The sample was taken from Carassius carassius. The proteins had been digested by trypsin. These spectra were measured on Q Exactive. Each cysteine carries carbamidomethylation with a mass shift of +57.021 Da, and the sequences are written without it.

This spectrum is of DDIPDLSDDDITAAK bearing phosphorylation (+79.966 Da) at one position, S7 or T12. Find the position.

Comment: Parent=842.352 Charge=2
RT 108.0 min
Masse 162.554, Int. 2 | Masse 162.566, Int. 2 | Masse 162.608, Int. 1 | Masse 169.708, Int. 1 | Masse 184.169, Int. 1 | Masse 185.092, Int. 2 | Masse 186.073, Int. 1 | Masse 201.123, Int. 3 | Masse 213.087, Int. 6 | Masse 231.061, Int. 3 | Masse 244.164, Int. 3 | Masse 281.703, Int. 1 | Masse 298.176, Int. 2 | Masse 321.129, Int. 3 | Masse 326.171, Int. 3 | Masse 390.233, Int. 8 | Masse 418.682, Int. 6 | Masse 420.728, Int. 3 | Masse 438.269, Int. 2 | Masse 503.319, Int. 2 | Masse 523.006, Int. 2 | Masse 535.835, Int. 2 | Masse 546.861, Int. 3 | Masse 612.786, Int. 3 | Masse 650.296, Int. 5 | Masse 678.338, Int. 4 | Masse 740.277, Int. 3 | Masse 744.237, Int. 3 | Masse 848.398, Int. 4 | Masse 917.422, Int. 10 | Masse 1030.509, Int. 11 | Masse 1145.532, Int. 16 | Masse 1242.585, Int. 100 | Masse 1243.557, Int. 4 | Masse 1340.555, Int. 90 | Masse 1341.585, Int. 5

The modification resides on S7; written in full, DDIPDLS(ph)DDDITAAK. The ions y4 at 390.233, y5 at 503.319 and y8 at 848.398 fit S7 and not T12.

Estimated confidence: 99%
Labelled peaks:
* 390.233 = y4
* 503.319 = y5
* 848.398 = y8
* 1340.555 = y12
* 231.061 = b2
* 201.123 = y2-NH3
* 917.422 = y9-H3PO4
* 1030.509 = y10-H3PO4
* 1145.532 = y11-H3PO4
* 1242.585 = y12-H3PO4
* 678.338 = y13-H3PO4^2
* 185.092 = internal-PD-CO
* 213.087 = internal-PD
* 326.171 = internal-DIP